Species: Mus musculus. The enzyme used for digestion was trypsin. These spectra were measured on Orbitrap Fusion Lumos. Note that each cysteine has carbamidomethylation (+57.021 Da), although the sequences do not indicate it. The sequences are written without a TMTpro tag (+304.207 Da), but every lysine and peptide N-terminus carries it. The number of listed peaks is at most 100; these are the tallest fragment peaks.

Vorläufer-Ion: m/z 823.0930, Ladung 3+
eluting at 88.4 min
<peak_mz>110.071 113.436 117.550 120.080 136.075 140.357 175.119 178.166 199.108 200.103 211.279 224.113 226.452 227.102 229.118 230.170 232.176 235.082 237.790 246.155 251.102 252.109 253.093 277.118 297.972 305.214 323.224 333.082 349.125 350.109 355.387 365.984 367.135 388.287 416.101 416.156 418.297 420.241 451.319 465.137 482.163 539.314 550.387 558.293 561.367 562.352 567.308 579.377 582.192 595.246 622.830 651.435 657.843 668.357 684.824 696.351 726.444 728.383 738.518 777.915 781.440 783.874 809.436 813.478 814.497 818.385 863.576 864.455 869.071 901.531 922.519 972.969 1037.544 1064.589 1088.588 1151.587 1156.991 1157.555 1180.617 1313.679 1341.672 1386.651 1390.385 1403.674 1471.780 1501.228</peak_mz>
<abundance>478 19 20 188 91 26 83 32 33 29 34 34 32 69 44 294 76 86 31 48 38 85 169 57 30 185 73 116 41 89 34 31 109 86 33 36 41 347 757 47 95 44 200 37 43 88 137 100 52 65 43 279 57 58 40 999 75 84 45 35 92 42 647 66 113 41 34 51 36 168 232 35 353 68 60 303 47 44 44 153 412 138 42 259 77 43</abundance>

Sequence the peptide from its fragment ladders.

Precursor m/z = 823.0930, charge = 3+, neutral mass = 2466.257 Da.

In the y series, reading runs from the C-terminus and begins at water plus a proton (19.018):
y1 451.319: +432.301 = K(+304.21)
y2 550.387: +99.068 = V
y3 651.435: +101.048 = T
y4 814.497: +163.062 = Y
y5 901.531: +87.034 = S
y6 1064.589: +163.058 = Y
Subtract the last y ion from the whole peptide (MH+): 1402.68 = an unread stretch

b series, N-terminal end first, starting from the mass of a proton (1.007):
b1 420.241: +419.234 = D with the terminal +304.21
b2 567.308: +147.067 = F
b3 696.351: +129.043 = E
b4 809.436: +113.085 = L/I
b5 922.519: +113.083 = L/I
b6 1037.544: +115.025 = D
b7 1151.587: +114.043 = N
b9 1403.674: +252.087 = a gap consistent with D + H

That gives DFELLDN[252.087]YSYTVK; these steps do not settle the rest. Any L could be I.

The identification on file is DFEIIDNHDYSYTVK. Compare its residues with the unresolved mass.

- HD: calculated 252.086, observed 252.087
Peptide mass: 2466.256 Da (calculated).

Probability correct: 0.99
Fragment assignments: 696.35 b3, 451.32 y1, 809.44 b4, 110.07 imm. H, 1037.54 b6, 420.24 b1, 1151.59 b7, 651.44 y3, 1403.67 b9, 922.52 b5, 550.39 y2, 120.08 imm. F, 305.21 tag ion, 253.09 internal HD, 901.53 y5, 1386.65 b9-NH3, 567.31 b2, 814.50 y4, 367.14 internal DNH, 482.16 internal DNHD, 781.44 a4, 136.08 imm. Y, 252.11 internal NH, 1064.59 y6, 668.36 a3, 277.12 internal FE, 539.31 a2, 229.12 internal ID, 783.87 b10^2, 818.39 b11-H2O^2, 251.10 internal YS, 416.16 internal HDY, 224.11 internal NH-CO